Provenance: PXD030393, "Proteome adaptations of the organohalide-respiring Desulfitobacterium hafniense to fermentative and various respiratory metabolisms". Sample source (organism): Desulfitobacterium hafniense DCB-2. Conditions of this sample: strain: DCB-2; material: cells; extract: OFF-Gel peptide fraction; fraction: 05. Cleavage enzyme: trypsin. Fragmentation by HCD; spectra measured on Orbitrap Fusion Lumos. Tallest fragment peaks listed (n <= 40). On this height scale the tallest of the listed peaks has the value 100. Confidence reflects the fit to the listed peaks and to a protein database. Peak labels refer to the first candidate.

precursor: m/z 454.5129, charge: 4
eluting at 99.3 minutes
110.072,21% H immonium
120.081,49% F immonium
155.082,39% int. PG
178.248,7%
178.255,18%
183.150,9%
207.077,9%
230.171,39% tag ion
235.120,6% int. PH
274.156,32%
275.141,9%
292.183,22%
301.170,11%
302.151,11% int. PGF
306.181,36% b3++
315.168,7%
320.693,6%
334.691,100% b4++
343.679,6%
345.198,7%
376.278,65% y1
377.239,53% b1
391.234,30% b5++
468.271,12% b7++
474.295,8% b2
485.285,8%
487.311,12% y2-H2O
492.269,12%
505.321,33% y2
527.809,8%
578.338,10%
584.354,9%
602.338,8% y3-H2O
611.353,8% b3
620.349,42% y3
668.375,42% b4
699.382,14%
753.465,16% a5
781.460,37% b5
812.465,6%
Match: [TMT6plex]-FPHGIPGFLDEK[TMT6plex] - confident, 99%
PTMs: a TMT 6/10/11-plex tag on the N-terminus and a TMT 6/10/11-plex tag on K12
Elemental formula: C81[13C]8H133N17[15N]2O21
Mass error: +5.1 ppm
Intensity explained: 76%
Bond coverage: 9 of 11
Neutral mass: 1814.022 Da